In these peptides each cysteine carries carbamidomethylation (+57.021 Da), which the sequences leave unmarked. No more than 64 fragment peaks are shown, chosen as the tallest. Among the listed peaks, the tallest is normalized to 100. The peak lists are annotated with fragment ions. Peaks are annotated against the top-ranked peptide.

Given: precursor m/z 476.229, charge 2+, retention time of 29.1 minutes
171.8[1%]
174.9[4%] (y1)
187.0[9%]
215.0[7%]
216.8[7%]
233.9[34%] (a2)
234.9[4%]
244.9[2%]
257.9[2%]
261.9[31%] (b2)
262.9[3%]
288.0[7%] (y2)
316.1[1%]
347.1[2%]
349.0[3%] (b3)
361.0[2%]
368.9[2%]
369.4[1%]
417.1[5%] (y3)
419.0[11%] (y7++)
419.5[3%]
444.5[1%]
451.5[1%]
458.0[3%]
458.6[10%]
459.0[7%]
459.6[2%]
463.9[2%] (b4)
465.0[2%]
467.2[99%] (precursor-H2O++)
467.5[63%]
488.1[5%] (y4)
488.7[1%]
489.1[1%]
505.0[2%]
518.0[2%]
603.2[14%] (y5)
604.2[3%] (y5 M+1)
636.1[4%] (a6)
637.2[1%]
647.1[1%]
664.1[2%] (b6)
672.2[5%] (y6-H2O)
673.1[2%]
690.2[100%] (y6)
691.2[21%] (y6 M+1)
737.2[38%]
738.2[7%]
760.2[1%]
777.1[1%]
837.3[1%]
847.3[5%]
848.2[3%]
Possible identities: {"NFSDAEIR": "99%"}
Elemental formula: C40H62N12O15
Bonds covered: 7 of 7
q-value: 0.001
Order not fixed by the main ion series: none

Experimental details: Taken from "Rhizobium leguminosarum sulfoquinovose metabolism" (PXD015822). The sample originates from Rhizobium cf. leguminosarum. Sample details: material: whole cell lysate; treatment: sulfoquinovose. The protease here was trypsin. The fragmentation method was CID, and the measurements were made on LTQ Orbitrap Elite. Fragment tolerance: 0.5 m/z.